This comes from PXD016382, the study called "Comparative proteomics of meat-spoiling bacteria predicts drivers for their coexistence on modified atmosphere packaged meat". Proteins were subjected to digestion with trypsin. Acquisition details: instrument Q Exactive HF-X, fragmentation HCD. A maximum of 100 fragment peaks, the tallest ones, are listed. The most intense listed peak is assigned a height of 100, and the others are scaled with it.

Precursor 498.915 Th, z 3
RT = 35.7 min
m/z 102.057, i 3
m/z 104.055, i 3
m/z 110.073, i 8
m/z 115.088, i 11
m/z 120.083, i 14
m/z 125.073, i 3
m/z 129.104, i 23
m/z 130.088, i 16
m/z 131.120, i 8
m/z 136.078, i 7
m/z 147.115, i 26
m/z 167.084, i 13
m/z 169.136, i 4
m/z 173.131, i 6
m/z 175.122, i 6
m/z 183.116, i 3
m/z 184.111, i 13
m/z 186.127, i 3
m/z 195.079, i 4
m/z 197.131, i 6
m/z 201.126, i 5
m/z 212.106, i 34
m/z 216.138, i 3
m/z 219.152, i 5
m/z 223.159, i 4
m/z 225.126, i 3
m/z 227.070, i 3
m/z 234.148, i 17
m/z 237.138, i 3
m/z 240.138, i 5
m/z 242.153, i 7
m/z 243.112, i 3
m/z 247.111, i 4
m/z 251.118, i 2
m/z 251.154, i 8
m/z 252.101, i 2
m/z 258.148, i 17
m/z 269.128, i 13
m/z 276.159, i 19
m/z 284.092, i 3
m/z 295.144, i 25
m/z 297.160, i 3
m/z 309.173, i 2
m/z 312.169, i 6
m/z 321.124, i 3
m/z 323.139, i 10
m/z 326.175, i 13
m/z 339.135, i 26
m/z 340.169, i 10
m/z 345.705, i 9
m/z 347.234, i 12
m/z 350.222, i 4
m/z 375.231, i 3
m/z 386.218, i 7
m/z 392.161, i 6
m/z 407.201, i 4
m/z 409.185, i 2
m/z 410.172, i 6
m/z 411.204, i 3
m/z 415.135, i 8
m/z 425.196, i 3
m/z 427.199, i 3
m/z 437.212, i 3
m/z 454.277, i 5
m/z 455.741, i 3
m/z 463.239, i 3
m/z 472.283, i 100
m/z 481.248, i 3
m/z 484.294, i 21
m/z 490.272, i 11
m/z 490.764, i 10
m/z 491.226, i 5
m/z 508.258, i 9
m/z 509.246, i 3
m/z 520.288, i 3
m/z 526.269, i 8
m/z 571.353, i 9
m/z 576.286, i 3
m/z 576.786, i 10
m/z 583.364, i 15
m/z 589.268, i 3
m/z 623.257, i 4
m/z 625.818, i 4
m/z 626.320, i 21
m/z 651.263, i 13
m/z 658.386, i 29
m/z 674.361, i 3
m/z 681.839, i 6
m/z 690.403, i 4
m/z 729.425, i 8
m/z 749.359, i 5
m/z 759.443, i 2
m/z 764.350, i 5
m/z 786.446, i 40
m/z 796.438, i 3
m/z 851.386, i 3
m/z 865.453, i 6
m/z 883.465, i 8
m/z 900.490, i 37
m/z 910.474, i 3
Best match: EYGKEVDGPLMEK
Probability: 0.90
Modifications: none
Elemental formula: C65H103N15O23S
Intensity explained: 14%
Cleavages seen: 6 of 12
Observed mass: 1493.723 Da
Interpreted peaks: 147.115 (y1), 276.159 (y2), 407.201 (y3), 520.288 (y4), 309.173 (y5^2), 674.361 (y6), 129.104 (y1-18), 130.088 (y1-17), 258.148 (y2-18), 589.268 (b5-18), 102.057 (a1), 104.055 (imm M), 136.078 (imm Y)